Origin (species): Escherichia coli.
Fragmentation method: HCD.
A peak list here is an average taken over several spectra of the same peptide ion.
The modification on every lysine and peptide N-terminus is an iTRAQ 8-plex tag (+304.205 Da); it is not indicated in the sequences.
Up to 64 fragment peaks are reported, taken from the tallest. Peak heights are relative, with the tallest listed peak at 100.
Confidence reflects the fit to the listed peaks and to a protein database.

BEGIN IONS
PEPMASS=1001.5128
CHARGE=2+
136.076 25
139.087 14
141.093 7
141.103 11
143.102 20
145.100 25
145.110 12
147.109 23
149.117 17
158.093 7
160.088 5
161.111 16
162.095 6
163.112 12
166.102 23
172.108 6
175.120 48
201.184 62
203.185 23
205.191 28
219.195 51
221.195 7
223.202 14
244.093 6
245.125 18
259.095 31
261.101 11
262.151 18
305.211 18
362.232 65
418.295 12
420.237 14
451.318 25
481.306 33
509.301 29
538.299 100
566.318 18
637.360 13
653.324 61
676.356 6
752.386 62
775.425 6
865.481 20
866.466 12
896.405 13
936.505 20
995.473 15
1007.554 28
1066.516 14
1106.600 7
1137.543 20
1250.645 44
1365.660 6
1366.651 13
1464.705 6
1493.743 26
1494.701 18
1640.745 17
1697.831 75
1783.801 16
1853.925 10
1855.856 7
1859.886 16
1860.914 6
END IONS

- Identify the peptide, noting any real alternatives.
  GFGADLAAVQDDYISR
Match confidence: 99%
Runners-up: n/a

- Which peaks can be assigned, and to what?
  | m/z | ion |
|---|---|
| 175.120 | y(1) |
| 262.151 | y(2) |
| 538.299 | y(4) |
| 653.324 | y(5) |
| 896.405 | y(7) |
| 995.473 | y(8) |
| 1066.516 | y(9) |
| 1137.543 | y(10) |
| 1250.645 | y(11) |
| 1365.660 | y(12) |
| 1493.743 | y(14) |
| 1640.745 | y(15) |
| 362.232 | b(1) |
| 509.301 | b(2) |
| 566.318 | b(3) |
| 637.360 | b(4) |
| 752.386 | b(5) |
| 865.481 | b(6) |
| 936.505 | b(7) |
| 1007.554 | b(8) |
| 1106.600 | b(9) |
| 1464.705 | b(12) |
| 158.093 | y(1)-NH3 |
| 245.125 | y(2)-NH3 |
| 481.306 | a(2) |
| 244.093 | internal QD |
| 136.076 | imm Y |
| 305.211 | whole tag |